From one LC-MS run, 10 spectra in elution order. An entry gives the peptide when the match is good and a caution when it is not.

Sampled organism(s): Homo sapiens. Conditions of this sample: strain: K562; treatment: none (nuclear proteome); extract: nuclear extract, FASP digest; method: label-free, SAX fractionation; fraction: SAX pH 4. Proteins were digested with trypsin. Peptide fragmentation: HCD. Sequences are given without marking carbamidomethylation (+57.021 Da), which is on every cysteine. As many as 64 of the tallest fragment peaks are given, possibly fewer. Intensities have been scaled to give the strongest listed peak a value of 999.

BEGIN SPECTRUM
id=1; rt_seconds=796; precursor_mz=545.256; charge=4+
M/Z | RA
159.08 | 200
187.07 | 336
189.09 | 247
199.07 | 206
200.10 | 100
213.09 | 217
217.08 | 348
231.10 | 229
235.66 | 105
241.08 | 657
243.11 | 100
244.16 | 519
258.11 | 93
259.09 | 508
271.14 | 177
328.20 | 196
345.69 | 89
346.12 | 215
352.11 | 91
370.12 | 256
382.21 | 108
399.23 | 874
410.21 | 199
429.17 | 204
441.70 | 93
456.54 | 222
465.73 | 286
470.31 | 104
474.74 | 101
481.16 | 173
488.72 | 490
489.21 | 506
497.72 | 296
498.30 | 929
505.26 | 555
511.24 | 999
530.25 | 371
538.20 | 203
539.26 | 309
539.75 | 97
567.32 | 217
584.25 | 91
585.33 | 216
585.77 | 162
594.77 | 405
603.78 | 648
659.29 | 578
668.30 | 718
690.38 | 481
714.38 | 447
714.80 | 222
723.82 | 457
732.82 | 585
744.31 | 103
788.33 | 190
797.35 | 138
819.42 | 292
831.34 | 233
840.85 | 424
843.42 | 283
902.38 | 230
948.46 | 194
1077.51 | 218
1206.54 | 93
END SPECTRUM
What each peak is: y2 = 244.16; y5 = 505.26; y7 = 690.38; y7++ = 345.69; y8 = 819.42; y8++ = 410.21; y9 = 948.46; y9++ = 474.74; y10 = 1077.51; y10++ = 539.26; y11 = 1206.54; y11++ = 603.78; y12++ = 668.30; y13++ = 732.82; y14++ = 797.35; y15++ = 840.85; b3 = 328.20; b4 = 399.23; b5 = 498.30; b6 = 585.33; b7 = 714.38; b8 = 843.42; y9-H2O++ = 465.73; y10-H2O++ = 530.25; y11-H2O++ = 594.77; y12-H2O++ = 659.29; y13-H2O++ = 723.82; y14-H2O++ = 788.33; b4-NH3 = 382.21; b6-H2O = 567.32; a5 = 470.31; EG-CO internal = 159.08; EG internal = 187.07; SE-CO internal = 189.09; SE-H2O internal = 199.07; AQ internal = 200.10; SE internal = 217.08; EE-CO internal = 231.10; EE-H2O internal = 241.08; EE internal = 259.09; AQA internal = 271.14; SEE internal = 346.12
Plausible peptides:
  KAQAVSEEEEEEEGKSSSPK (0.99)

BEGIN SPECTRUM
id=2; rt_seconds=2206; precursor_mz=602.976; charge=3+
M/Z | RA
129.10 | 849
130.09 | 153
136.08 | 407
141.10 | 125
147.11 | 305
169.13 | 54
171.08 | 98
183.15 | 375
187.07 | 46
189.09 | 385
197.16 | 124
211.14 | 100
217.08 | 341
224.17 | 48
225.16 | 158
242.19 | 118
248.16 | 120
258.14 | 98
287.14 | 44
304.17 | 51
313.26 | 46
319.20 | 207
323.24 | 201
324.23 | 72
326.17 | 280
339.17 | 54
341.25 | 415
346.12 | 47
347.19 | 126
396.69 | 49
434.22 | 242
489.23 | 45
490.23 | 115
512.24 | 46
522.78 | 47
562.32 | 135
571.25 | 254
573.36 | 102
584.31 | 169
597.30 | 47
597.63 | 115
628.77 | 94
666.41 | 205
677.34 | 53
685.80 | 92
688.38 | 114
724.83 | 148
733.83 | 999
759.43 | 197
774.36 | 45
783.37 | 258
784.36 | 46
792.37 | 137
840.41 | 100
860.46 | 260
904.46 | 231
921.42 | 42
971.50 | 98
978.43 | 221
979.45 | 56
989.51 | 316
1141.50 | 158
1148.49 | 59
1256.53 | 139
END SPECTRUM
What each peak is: y1 = 147.11; y2 = 248.16; y3 = 319.20; y4 = 434.22; y5 = 562.32; y6 = 677.34; y6++ = 339.17; y7 = 792.37; y7++ = 396.69; y8 = 921.42; y9 = 978.43; y10 = 1141.50; y10++ = 571.25; y11 = 1256.53; y11++ = 628.77; y13++ = 733.83; y14++ = 783.37; b2 = 242.19; b3 = 341.25; b6 = 666.41; y1-H2O = 129.10; y1-NH3 = 130.09; y7-H2O = 774.36; y13-H2O++ = 724.83; b2-H2O = 224.17; b2-NH3 = 225.16; b3-H2O = 323.24; b3-NH3 = 324.23; b4-NH3++ = 211.14; a3 = 313.26; prec-NH3+++ = 597.30; GE internal = 187.07; PLD internal = 326.17; PLDY internal = 489.23; imm Y = 136.08
Plausible peptides:
  KLVPLDYGEDDKN[Deamidated]ATK (0.99)

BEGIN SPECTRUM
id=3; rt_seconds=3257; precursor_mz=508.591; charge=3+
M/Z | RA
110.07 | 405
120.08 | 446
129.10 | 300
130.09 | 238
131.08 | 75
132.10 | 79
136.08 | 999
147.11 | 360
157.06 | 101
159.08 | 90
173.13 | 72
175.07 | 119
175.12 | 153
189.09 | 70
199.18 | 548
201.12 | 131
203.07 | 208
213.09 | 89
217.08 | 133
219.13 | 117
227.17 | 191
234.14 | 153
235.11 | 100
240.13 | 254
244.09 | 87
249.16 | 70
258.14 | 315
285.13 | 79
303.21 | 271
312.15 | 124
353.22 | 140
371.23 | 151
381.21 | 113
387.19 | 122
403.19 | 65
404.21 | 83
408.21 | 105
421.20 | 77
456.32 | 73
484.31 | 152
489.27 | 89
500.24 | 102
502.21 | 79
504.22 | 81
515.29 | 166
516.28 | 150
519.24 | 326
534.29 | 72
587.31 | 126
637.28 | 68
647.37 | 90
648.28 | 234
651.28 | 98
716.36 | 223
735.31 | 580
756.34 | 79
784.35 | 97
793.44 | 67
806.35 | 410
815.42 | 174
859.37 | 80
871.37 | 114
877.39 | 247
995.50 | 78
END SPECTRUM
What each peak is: y1 = 147.11; y3 = 404.21; y4 = 519.24; y5 = 648.28; y6 = 735.31; y7 = 806.35; y8 = 877.39; b2 = 227.17; b4 = 371.23; b5 = 484.31; b6 = 647.37; y1-H2O = 129.10; y1-NH3 = 130.09; y2-H2O = 258.14; y3-NH3 = 387.19; y4-NH3 = 502.21; y8-H2O = 859.37; b4-H2O = 353.22; a2 = 199.18; a5 = 456.32; AS-CO internal = 131.08; AS internal = 159.08; SL-CO internal = 173.13; SE-CO internal = 189.09; SL internal = 201.12; SE internal = 217.08; YA internal = 235.11; DQ internal = 244.09; GSLY internal = 421.20; imm Y = 136.08
Plausible peptides:
  ILGSLYAASEDQEK (0.99)

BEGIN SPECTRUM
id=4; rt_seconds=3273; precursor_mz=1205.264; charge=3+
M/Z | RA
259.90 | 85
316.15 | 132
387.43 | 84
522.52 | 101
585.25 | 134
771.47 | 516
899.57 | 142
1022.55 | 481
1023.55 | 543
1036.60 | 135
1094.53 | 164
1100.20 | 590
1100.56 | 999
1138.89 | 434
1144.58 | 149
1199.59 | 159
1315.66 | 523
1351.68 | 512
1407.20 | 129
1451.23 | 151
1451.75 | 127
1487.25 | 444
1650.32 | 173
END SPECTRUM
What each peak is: y7 = 771.47; y8 = 899.57; y19++ = 1022.55; y21++ = 1144.58; y25++ = 1315.66; b3 = 316.15; prec-NH3+++ = 1199.59
Plausible peptides:
  TVDPTEAAQAGGLDEDGKGPEQNPAEHKPSVIVTR (0.60)
  something unlisted (0.40)

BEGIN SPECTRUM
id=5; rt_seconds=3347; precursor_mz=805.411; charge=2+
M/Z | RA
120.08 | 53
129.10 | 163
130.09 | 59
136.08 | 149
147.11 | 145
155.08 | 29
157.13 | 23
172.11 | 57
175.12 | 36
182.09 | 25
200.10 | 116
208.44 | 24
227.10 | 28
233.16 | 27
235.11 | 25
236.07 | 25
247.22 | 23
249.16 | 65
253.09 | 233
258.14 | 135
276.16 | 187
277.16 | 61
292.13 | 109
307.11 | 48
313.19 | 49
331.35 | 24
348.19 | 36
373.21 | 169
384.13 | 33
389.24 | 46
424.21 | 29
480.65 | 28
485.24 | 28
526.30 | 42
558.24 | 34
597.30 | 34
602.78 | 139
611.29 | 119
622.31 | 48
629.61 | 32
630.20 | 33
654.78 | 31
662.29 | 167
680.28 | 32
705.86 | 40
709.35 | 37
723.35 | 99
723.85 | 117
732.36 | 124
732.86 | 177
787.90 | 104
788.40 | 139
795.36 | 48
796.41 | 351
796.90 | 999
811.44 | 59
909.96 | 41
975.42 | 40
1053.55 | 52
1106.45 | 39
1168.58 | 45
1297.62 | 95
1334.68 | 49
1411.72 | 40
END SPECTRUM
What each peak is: y1 = 147.11; y2 = 276.16; y3 = 389.24; y4 = 526.30; y6 = 811.44; y8 = 1053.55; y9 = 1168.58; y10 = 1297.62; y11++ = 705.86; b2 = 200.10; b3 = 313.19; b10++ = 611.29; b11 = 1334.68; b12++ = 732.36; y1-H2O = 129.10; y1-NH3 = 130.09; y2-H2O = 258.14; y12-NH3++ = 732.86; b2-H2O = 182.09; b4-H2O = 424.21; b10-NH3++ = 602.78; b12-H2O++ = 723.35; b12-NH3++ = 723.85; a2 = 172.11; prec-H2O++ = 796.41; prec-NH3++ = 796.90
Plausible peptides:
  QAIEDELREHIEK (0.99)

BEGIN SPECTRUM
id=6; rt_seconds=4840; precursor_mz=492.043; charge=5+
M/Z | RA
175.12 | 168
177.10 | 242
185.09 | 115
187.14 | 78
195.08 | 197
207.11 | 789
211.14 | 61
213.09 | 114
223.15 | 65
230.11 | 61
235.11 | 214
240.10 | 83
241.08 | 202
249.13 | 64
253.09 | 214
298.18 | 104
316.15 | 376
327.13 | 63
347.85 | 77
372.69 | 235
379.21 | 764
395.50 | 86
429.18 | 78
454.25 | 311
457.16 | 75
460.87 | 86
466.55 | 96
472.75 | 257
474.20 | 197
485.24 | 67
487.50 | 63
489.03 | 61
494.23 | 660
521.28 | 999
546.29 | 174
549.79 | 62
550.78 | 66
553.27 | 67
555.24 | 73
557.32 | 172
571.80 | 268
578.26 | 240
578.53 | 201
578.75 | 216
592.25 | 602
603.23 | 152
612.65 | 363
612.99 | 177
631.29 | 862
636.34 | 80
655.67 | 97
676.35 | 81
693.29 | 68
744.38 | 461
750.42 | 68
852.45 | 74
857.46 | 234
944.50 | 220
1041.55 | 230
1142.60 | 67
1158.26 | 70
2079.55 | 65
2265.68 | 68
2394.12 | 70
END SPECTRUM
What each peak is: y1 = 175.12; y3 = 379.21; y4 = 494.23; y5 = 631.29; y5++ = 316.15; y6 = 744.38; y6++ = 372.69; y7 = 857.46; y8 = 944.50; y8++ = 472.75; y9 = 1041.55; y9++ = 521.28; y9+++ = 347.85; y10 = 1142.60; y10++ = 571.80; y16+++ = 612.65; y17+++ = 655.67; b2-H2O = 240.10; b2-NH3 = 241.08; b3-H2O = 327.13; b4-H2O = 474.20; b5-H2O = 603.23; b10-H2O++ = 592.25; a2 = 230.11; PS internal = 185.09; SF-CO internal = 207.11; SF internal = 235.11; DH internal = 253.09; PSL internal = 298.18
Plausible peptides:
  QESFEAEKDHITPSLLHN[Deamidated]GFR (0.99)

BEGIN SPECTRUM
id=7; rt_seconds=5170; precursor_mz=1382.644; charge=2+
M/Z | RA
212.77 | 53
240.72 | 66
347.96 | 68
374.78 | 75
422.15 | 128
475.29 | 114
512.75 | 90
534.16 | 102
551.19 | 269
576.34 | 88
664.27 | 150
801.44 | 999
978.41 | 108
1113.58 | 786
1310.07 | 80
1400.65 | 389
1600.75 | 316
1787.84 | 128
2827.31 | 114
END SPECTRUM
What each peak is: y4 = 475.29; y5 = 576.34; y7 = 801.44; y10 = 1113.58; y13 = 1400.65; y15 = 1600.75; b3 = 422.15; b4 = 551.19; b5 = 664.27; b8 = 978.41; b4-NH3 = 534.16
Plausible peptides:
  CFNEIQGESVSLGDDPSQPQTTINK (0.90)

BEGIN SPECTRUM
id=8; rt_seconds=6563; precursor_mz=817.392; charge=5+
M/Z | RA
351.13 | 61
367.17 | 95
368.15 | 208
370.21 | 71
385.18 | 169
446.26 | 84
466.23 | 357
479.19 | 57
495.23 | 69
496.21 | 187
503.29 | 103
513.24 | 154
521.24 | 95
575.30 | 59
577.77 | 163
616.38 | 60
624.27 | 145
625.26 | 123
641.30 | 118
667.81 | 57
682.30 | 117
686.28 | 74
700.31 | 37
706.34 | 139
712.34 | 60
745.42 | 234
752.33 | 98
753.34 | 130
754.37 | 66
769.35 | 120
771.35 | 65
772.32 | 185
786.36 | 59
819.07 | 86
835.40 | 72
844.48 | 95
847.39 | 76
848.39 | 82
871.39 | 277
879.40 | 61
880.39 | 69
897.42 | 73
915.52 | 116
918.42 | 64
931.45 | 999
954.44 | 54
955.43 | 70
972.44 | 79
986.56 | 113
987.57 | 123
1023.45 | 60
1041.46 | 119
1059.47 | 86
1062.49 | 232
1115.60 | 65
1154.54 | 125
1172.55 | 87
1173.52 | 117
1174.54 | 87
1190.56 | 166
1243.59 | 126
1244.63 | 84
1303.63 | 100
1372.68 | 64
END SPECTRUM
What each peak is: y4 = 446.26; y5 = 575.30; y6 = 706.34; y8 = 931.45; y8++ = 466.23; y9 = 1062.49; y10 = 1190.56; y11 = 1303.63; b3 = 367.17; b4 = 496.21; b5 = 625.26; b6 = 772.32; b7 = 871.39; b8 = 972.44; b9 = 1059.47; b10 = 1172.55; b11 = 1243.59; y10-NH3 = 1173.52; y14-H2O++ = 835.40; b4-NH3 = 479.19; b8-H2O = 954.44; b9-H2O = 1041.46; b9-H2O++ = 521.24; b10-H2O = 1154.54; b10-H2O++ = 577.77; QQL internal = 370.21; QQQ internal = 385.18; QQQQ internal = 513.24; PQMEAE internal = 686.28
Plausible peptides:
  TQHEEFVTSLAQQQQQQQQQQQQLQMPQMEAEVK (0.90)

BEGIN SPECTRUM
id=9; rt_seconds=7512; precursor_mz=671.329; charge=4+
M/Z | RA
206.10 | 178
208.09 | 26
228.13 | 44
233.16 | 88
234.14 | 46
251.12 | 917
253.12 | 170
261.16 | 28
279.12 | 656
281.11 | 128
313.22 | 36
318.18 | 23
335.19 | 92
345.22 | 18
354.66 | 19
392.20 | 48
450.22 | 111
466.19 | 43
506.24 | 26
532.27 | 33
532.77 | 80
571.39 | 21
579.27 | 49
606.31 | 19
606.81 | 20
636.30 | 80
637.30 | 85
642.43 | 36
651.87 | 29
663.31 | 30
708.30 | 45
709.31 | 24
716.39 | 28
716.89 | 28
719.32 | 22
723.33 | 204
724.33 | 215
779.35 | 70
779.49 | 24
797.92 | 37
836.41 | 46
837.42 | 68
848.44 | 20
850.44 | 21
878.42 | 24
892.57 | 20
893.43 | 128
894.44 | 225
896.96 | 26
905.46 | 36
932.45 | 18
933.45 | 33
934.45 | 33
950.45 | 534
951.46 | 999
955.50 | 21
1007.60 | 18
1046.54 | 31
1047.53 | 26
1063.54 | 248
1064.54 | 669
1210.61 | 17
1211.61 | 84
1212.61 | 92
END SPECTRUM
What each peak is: y2 = 234.14; y3 = 335.19; y4 = 450.22; y5 = 636.30; y6 = 723.33; y7 = 836.41; y8 = 893.43; y9 = 950.45; y10 = 1063.54; y10++ = 532.27; y11 = 1210.61; y9-H2O = 932.45; b2-NH3 = 253.12; IGG internal = 228.13; FIG internal = 318.18; MFI internal = 392.20
Plausible peptides:
  [Acetyl]-INASKNQQDDGKMFIGGLSWDTSK (0.90)

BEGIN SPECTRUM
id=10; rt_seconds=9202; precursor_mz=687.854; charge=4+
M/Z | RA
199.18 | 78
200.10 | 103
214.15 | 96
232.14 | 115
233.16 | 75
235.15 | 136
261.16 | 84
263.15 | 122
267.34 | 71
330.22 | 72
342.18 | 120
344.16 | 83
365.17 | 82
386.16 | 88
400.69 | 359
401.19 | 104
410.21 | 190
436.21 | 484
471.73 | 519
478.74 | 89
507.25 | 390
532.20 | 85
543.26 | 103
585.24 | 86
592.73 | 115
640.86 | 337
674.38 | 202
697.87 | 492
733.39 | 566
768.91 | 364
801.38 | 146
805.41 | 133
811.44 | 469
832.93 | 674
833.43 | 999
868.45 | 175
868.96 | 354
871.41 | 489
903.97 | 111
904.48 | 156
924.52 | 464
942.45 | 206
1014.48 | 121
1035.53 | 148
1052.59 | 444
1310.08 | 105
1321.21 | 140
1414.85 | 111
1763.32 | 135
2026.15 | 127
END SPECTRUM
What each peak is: y2 = 232.14; y6 = 674.38; y7 = 811.44; y8 = 924.52; y9 = 1052.59; y12++ = 697.87; y13++ = 733.39; y14++ = 768.91; y16++ = 832.93; y17++ = 868.45; y18++ = 903.97; b10 = 871.41; b11 = 942.45; AAG internal = 200.10; y16++ isotope = 833.43; y17++ isotope = 868.96; y18++ isotope = 904.48
Plausible peptides:
  VSGEEGAVAAAAAGAAADQVQLHSELLGR (0.90)